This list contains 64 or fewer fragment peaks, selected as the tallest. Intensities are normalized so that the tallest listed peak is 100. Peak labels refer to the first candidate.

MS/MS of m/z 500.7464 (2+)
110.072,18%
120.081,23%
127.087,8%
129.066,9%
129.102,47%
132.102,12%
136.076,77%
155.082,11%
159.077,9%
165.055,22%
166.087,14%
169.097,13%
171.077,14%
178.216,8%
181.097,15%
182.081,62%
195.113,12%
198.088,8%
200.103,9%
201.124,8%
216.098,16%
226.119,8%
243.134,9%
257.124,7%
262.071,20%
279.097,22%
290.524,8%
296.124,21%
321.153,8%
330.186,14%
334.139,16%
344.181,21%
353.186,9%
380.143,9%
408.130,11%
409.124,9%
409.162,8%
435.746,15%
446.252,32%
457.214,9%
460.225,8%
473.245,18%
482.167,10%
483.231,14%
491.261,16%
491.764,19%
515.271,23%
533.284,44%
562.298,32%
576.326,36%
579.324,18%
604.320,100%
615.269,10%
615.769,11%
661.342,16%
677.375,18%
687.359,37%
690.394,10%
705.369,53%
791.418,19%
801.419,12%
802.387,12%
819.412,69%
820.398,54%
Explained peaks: 182.08 [y1 +Y]; 296.12 [y2 +N]; 446.25 [b4]; 533.28 [b5 +S]; 604.32 [b6 +A]; 705.37 [b7 +T]; 353.19 [b7 2+]; 819.41 [b8 +N]; 279.10 [y2-NH3]; 380.14 [y3-NH3]; 515.27 [b5-H2O]; 687.36 [b7-H2O]; 344.18 [b7-H2O 2+]; 802.39 [b8-NH3]; 576.33 [a6]; 677.38 [a7]; 791.42 [a8]; 159.08 [AS internal]; 198.09 [TN-H2O internal]; 216.10 [TN internal]; 120.08 [F immonium]; 136.08 [Y immonium]
ID: RAFASATNY
Confidence: 99%
Modified residues: none; Calculated monoisotopic mass: 999.4774 Da; Precursor error: +0.9 ppm; Share of listed intensity explained: 54%; Cleavages seen: 5 of 8; From protein: Zinc finger protein 143 (ZNF143, P52747); Location: 366-374; Residues whose order the peaks leave open: R1-A4

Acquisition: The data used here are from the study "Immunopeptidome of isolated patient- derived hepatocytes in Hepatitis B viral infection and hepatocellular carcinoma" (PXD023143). The sample material stems from Homo sapiens. Sample details: extract: HLA-I bound peptides (immunoprecipitation). Data were acquired on peptides that had not been treated with a protease. Spectra were acquired by HCD fragmentation; the instrument was Orbitrap Fusion Lumos.